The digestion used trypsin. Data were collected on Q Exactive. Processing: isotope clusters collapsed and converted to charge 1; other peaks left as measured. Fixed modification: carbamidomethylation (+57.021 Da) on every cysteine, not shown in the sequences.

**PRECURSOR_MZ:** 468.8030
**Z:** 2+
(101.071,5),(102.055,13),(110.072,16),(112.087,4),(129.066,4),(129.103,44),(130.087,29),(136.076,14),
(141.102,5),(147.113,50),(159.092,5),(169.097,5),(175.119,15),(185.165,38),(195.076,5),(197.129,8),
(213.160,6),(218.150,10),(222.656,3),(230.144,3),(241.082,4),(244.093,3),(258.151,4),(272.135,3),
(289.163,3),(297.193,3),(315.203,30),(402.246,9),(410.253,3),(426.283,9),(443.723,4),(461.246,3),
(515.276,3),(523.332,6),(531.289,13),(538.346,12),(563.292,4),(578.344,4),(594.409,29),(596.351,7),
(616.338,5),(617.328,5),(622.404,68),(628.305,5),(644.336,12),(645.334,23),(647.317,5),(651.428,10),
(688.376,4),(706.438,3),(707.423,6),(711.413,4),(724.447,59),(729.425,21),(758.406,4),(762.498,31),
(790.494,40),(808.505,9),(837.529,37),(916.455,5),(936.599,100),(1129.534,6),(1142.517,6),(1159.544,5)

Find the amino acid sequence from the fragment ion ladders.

Precursor (2+) at m/z 468.8030: neutral mass 935.591 Da.

In the y series, reading runs from the C-terminus and begins at water plus a proton (19.018):
y1 147.113: +128.095 = K
y2 218.150: +71.037 = A
y3 315.203: +97.053 = P
y? 724.447: +409.244 = an open gap
y? 837.529: +113.082 = L/I
Subtract the last y ion from the whole peptide (MH+): 99.07 = V

b ladder, read from the N-terminal end, beginning with a proton (1.007):
b2 213.160: +212.153 = a mass that would fit L/I + V
b4 426.283: +213.123 = a mass that would fit G + R, or N + V
b5 523.332: +97.049 = P
b6 622.404: +99.072 = V
b8 790.494: +168.090 = a mass that would fit A + P
What is left from the last b ion to MH+ less water: 128.09 = K

Combined: VL[213.123 Da]PVPAK. These steps give only the mass of each gap. L stands for leucine or isoleucine, which have the same mass.

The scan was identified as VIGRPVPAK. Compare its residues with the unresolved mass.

- GR: calculated 213.123, observed 213.123
The whole peptide comes to 935.592 Da, against 935.591 measured.

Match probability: 99%
What each peak is:
precursor 936.60
b6 622.40
y7 724.45
y1 147.11
y1-H2O 129.10
b8 790.49
a2 185.17
y8 837.53
a8 762.50
y3 315.20
a6 594.41
y1-NH3 130.09
y2 218.15
b4 426.28
PV internal 197.13
b5 523.33
b2 213.16
y7-NH3 707.42
PA internal 169.10
PA-CO internal 141.10
immonium R-NH3 112.09
y3-H2O 297.19
GRPV internal 410.25